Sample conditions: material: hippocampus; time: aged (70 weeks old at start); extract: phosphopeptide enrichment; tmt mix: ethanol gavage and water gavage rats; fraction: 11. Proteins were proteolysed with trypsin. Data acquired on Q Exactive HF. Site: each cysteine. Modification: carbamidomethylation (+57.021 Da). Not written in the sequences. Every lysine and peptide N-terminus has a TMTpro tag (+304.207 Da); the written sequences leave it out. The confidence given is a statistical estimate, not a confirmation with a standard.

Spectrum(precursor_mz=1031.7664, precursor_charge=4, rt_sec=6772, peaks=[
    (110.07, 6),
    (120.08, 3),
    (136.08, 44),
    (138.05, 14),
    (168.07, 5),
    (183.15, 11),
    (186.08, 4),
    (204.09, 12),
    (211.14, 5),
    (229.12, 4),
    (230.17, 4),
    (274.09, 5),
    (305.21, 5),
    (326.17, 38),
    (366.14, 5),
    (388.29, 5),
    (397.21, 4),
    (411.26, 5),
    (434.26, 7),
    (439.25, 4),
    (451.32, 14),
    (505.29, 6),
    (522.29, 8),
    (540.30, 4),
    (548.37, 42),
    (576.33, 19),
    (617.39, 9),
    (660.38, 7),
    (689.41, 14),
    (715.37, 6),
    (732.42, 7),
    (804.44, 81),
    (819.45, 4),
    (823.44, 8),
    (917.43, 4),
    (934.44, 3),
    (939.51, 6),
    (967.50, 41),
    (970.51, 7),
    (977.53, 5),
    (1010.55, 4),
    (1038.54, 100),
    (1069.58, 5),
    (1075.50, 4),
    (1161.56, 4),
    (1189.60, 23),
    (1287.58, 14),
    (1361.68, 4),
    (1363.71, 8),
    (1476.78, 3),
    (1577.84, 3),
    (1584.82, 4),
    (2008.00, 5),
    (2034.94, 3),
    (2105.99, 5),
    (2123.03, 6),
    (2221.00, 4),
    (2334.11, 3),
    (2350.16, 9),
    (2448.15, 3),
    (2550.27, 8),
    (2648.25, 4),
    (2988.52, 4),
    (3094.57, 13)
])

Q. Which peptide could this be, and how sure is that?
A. EAALDYAPIDITVNLDAGASHGPLQPDSASDS(+79.97)PK, high

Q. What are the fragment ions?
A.
immonium H	110.07
immonium Y	136.08
int PI-28	183.15
int PI	211.14
int LD	229.12
whole tag	305.21
int PID	326.17
int APID	397.21
b1	434.26
int PIDI	439.25
y1	451.32
b2	505.29
int PIDIT	540.30
y2	548.37
b3	576.33
y3-98	617.39
b4	689.41
y3	715.37
y4-98	732.42
b5	804.44
y5-98	819.45
y5	917.43
a6	939.51
b6	967.50
y7-98	977.53
a7	1010.55
b7	1038.54
y7	1075.50
y9-98	1189.60
y9	1287.58
b10	1363.71
b11	1476.78
b12	1577.84
y13-98	1584.82
y18-98	2008.00
y17	2034.94
y18	2105.99
y19-98	2123.03
y19	2221.00
y21-98	2350.16
y21	2448.15
y23-98	2550.27
y23	2648.25
y27-98	2988.52